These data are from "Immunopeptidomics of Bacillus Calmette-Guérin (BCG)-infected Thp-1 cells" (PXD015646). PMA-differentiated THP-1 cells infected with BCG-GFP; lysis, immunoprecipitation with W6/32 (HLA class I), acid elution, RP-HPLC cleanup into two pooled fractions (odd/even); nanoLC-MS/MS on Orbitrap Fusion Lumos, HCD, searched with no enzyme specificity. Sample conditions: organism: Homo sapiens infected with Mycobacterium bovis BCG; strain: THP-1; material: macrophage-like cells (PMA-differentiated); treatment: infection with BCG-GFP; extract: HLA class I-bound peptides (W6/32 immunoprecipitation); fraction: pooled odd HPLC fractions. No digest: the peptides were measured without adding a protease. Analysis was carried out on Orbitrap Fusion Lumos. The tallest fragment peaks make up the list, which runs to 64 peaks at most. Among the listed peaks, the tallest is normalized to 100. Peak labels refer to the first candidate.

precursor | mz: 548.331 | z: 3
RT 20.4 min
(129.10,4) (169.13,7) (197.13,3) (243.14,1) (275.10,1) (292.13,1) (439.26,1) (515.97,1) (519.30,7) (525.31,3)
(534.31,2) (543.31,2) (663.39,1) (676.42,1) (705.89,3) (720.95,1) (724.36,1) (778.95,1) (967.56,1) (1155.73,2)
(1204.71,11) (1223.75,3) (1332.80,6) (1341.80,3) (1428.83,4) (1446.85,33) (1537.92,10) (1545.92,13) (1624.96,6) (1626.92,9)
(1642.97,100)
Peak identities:
mz,ion
169.13,a2+
197.13,b2+
243.14,internal GGK
292.13,y2+
439.26,b4+
515.97,y14+++
967.56,b10+
1204.71,y11+
1223.75,b12+
1332.80,y12+
1428.83,y13-H2O+
1446.85,y13+
1537.92,b14+
1545.92,y14+
1642.97,prec+
Proposed sequence: PVNKSGGKAKKKKWS
Chance of being right: 99%
Mods: none | Chemical formula: C74H127N23O19 | Calculated mass: 1641.9679 Da | Share of listed intensity explained: 80% | Bonds covered: 8 of 14 | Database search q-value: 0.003 | Protein match: Small ribosomal subunit protein eS25 (RPS25, P62851) | Location: 22-36 | Order taken from the database: S5-K10